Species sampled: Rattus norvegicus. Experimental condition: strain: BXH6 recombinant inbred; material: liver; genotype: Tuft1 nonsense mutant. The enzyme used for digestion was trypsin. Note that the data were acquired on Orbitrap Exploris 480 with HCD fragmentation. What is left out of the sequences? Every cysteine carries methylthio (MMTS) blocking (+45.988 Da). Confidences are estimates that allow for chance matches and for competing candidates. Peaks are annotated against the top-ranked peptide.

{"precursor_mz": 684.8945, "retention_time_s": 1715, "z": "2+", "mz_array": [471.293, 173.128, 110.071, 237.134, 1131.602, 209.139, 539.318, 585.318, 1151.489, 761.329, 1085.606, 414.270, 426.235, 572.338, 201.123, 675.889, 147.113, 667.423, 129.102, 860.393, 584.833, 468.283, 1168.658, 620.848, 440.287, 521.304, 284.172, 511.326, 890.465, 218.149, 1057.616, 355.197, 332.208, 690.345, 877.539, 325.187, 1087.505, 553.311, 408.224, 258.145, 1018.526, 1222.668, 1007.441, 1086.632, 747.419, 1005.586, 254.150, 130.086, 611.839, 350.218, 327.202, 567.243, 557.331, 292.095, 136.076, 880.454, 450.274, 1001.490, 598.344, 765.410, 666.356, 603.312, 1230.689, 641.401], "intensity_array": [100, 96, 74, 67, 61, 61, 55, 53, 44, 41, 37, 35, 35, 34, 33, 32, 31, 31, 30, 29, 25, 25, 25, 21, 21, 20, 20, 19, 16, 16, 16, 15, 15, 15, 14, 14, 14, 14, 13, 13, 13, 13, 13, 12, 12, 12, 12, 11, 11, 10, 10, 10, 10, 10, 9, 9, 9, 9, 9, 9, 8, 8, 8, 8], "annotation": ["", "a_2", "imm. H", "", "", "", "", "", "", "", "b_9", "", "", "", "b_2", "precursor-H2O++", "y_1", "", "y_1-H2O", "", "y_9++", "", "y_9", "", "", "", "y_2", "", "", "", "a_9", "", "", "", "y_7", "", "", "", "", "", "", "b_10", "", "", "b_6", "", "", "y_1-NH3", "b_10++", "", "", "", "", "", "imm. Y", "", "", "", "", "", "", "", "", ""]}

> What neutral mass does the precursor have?
A neutral mass of 1367.774 Da follows from (m/z − 1.00728) × 2.

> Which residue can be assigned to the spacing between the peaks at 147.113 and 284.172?
Measured gap 137.059 versus residue mass 137.059: a match to histidine (H).

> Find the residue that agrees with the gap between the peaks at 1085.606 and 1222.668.
Observed difference: 137.062. Matching residue: histidine (H). Residue mass: 137.059.

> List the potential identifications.
TVYQVRPQLHK (almost certain)